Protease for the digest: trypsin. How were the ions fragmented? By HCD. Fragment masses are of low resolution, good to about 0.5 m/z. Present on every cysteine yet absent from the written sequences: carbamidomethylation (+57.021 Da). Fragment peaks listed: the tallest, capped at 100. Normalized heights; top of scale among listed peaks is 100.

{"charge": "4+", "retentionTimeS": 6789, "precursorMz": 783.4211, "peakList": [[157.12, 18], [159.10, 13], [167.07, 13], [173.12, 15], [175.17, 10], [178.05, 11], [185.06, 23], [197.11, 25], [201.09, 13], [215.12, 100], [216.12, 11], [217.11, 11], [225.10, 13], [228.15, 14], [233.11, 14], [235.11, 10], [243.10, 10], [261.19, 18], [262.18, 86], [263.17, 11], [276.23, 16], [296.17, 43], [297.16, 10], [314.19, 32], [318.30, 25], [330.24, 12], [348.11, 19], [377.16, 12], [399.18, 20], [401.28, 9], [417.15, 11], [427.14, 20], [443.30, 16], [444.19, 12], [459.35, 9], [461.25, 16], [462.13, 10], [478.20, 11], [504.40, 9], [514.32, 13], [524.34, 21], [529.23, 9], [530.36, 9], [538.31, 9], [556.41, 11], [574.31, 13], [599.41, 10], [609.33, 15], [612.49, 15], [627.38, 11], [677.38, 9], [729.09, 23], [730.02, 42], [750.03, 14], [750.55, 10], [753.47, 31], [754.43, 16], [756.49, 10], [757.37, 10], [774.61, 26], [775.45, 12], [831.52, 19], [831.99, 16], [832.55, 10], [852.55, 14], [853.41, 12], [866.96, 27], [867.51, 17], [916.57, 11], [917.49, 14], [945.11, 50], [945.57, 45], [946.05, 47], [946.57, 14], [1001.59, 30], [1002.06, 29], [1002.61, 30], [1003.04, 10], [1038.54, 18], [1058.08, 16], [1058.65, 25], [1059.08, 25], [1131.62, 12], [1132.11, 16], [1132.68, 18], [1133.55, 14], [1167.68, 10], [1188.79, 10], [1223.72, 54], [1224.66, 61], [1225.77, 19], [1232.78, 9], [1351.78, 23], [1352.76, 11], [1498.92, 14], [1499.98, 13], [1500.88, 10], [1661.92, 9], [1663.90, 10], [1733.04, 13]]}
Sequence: ELPSEISIFLLGVAYFKGQWVTKFDSR - 99%
Mods: none | Explained intensity: 39% | Measured neutral mass: 3129.655 Da | Residues the ladder does not order: E1-E5, I6-S7, I8-F9, G18-Q19, T22-K23
What each peak is: y1 175.17, y2 262.18, y3 377.16, y4 524.34, y6 753.47, y7 852.55, y8 1038.54, y10 1223.72, y10²⁺ 612.49, y11 1351.78, y12 1498.92, y12²⁺ 750.03, y13 1661.92, y13²⁺ 831.52, y14 1733.04, y14²⁺ 866.96, y15²⁺ 916.57, y16²⁺ 945.11, y18²⁺ 1058.08, b5 556.41, b7 756.49, b5-H2O 538.31, b11-H2O 1224.66, a2 215.12, y17²⁺ or y26³⁺ 1001.59, immonium W 159.10, y6 13C 754.43, b11-H2O 13C 1225.77, y12 13C 1499.98